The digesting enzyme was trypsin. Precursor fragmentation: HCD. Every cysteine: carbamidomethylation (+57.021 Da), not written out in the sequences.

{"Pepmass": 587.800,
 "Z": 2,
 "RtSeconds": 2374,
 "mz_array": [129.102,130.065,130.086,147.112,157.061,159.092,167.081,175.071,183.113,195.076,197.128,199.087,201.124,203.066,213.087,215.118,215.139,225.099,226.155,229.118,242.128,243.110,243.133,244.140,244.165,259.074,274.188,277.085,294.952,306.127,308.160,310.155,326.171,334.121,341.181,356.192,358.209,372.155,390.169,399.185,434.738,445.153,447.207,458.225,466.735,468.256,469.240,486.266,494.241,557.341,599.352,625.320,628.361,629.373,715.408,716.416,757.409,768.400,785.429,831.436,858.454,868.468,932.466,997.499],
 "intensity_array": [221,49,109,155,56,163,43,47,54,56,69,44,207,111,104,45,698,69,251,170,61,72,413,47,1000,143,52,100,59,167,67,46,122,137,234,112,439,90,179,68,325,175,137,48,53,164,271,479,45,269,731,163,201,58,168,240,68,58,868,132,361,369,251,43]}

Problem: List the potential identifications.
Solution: LEM(+15.99)WLQNPK
Confidence: secure
Also possible: nothing close

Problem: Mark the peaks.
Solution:
  129.10 y1-H2O
  130.09 y1-NH3
  147.11 y1
  159.09 imm W
  215.14 a2
  226.16 y2-H2O
  243.11 internal QN
  243.13 b2
  244.17 y2
  259.07 internal EM(+15.99)-H2O
  277.09 internal EM(+15.99)
  306.13 internal M(+15.99)W-CO
  326.17 b3-CH4SO
  334.12 internal M(+15.99)W
  341.18 y3-NH3
  356.19 internal LQN
  358.21 y3
  372.16 b3-H2O
  390.17 b3
  434.74 y7-CH4SO^2
  447.21 internal M(+15.99)WL
  458.23 y7-NH3^2
  466.74 y7^2
  468.26 y4-H2O
  469.24 y4-NH3
  486.27 y4
  599.35 y5
  768.40 y6-NH3
  785.43 y6
  868.47 y7-CH4SO
  932.47 y7

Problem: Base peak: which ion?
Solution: The ion y2 gives the peak at m/z 244.165; it corresponds to the last 2 residues (PK), charge 1+.

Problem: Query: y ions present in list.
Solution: y1, y2, y3, y4, y5, y6 and y7.

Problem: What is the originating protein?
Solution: Integrator complex subunit 1 (INTS1, Q8N201), residues 371 to 379.

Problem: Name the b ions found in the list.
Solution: b2 and b3.